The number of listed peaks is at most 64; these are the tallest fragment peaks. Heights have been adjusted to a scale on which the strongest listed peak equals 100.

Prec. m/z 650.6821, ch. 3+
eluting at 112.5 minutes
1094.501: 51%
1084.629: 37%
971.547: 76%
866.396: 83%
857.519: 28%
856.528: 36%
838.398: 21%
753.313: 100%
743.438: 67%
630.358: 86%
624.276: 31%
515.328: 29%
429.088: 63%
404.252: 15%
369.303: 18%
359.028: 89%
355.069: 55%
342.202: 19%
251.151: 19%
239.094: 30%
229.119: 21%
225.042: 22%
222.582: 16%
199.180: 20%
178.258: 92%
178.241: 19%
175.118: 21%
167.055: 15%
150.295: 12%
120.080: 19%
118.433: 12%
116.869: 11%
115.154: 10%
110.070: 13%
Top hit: HLSGNDEIIDLIDNLLR (prob. 99%)
Modifications: none; Formula: C84H140N24O29; Matched intensity: 56%; Precursor neutral mass: 1949.024 Da
Explained peaks: Imm-H at 110.070 | y1 at 175.118 | internal ID at 229.119 | b2 at 251.151 | internal IID at 342.202 | y4 at 515.328 | b6 at 624.276 | y5 at 630.358 | y6 at 743.438 | b7 at 753.313 | a8 at 838.398 | y7 at 856.528 | b8 at 866.396 | y8 at 971.547 | y9 at 1084.629 | b10 at 1094.501

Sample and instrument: Peptides were produced with trypsin as the protease. How were the ions fragmented? By HCD.